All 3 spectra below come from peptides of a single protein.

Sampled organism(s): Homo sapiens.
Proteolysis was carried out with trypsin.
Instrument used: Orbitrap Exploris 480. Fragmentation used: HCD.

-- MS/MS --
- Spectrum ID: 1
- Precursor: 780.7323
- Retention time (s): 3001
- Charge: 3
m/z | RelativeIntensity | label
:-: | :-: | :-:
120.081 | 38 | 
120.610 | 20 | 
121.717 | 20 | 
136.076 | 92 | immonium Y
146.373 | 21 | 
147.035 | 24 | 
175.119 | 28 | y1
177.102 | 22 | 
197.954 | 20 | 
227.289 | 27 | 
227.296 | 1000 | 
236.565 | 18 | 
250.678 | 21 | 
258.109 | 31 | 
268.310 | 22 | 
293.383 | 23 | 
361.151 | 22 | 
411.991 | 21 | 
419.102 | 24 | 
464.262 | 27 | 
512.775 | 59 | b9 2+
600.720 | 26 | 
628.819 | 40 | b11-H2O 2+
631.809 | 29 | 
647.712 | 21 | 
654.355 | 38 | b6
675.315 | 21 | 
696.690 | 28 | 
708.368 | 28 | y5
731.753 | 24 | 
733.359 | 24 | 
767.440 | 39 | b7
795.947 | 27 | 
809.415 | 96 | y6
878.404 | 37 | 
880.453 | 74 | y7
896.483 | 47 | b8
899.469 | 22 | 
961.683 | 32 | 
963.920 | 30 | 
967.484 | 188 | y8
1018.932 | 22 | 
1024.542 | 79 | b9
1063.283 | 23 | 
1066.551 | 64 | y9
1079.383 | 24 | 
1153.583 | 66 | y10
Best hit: LRPTGEIEQYSVSATYELQR (99%)

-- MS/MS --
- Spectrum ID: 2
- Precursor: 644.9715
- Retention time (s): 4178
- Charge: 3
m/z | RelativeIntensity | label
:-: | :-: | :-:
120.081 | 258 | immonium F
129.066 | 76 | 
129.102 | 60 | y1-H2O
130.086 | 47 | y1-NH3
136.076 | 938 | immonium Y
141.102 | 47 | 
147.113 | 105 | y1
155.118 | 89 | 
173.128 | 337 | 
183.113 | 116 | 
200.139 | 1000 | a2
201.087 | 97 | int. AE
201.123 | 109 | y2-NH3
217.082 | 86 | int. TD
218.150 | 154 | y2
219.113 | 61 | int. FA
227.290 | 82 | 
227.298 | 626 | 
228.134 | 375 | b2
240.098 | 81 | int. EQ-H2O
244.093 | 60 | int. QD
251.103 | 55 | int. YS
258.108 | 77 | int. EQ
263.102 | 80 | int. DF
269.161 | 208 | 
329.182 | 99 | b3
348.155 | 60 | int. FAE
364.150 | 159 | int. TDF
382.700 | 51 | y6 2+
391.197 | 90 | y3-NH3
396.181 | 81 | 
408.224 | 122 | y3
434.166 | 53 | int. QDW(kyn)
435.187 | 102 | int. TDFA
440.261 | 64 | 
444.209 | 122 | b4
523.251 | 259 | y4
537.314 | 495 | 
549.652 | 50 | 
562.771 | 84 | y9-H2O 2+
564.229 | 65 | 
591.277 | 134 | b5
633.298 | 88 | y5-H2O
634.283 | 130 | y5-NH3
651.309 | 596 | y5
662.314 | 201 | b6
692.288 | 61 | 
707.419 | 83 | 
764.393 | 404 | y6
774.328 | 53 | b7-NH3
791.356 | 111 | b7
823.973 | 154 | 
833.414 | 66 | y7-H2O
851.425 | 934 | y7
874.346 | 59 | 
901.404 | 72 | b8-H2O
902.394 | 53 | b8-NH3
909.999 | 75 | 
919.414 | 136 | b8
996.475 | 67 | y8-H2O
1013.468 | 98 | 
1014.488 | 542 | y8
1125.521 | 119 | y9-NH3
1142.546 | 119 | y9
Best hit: NLTDFAEQYSIQDW(kyn)AK (90%)

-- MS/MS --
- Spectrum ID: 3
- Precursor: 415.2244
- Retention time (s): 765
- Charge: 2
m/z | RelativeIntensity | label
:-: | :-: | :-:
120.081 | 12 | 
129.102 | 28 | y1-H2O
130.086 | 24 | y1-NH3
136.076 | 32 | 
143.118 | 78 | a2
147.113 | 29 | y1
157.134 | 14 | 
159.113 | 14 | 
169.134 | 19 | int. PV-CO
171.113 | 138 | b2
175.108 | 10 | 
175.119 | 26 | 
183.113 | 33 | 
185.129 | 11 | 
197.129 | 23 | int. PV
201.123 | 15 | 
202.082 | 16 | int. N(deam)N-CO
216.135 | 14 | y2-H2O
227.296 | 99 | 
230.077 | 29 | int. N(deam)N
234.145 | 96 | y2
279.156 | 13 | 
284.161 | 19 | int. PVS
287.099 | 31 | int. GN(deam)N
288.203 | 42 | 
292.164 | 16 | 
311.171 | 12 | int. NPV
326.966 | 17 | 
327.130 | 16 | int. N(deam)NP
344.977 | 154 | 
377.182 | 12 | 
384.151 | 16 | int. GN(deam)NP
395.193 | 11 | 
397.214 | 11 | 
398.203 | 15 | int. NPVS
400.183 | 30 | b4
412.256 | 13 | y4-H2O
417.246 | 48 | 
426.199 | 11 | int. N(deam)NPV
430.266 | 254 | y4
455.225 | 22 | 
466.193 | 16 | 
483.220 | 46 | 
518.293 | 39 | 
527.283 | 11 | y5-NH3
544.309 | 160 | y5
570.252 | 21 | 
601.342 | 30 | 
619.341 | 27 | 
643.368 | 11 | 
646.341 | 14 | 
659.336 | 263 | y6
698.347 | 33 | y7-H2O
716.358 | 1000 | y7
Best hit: LGN(deam)NPVSK (98%)

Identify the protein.
Apolipoprotein B-100 (APOB, P04114).